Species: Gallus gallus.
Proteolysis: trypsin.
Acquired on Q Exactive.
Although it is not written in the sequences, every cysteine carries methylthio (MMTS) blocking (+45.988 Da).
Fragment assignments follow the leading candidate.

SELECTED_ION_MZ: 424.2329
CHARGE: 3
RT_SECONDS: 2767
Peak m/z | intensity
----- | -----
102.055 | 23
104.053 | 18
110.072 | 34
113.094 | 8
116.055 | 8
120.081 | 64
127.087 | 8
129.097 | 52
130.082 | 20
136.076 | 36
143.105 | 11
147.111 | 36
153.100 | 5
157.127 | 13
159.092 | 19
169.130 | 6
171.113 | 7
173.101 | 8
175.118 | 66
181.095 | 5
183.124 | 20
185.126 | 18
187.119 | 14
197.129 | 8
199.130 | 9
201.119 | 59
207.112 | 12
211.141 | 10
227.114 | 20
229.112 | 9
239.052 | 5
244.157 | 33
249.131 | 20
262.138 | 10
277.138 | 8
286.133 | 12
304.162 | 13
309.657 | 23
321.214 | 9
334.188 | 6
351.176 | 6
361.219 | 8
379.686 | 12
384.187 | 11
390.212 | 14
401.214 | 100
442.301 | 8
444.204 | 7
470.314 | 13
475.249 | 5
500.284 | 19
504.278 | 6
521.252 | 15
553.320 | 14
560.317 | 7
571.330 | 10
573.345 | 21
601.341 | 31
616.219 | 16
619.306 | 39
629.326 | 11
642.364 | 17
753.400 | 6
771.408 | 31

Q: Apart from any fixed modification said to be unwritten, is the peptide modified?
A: No, nothing to report.

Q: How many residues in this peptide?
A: Residues: 11.

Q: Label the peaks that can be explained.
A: 175.12 [y1 +R]; 304.16 [y2 +E]; 401.21 [y3 +P]; 500.28 [y4 +V]; 629.33 [y5 +E]; 571.33 [b5]; 642.36 [b6 +A]; 771.41 [b7 +E]; 384.19 [y3-NH3]; 553.32 [b5-H2O]; 753.40 [b7-H2O]; 102.06 [imm. E]; 104.05 [imm. M]

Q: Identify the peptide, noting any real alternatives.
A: KPLMTAEVPER [firm]

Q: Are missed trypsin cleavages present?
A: Zero missed sites.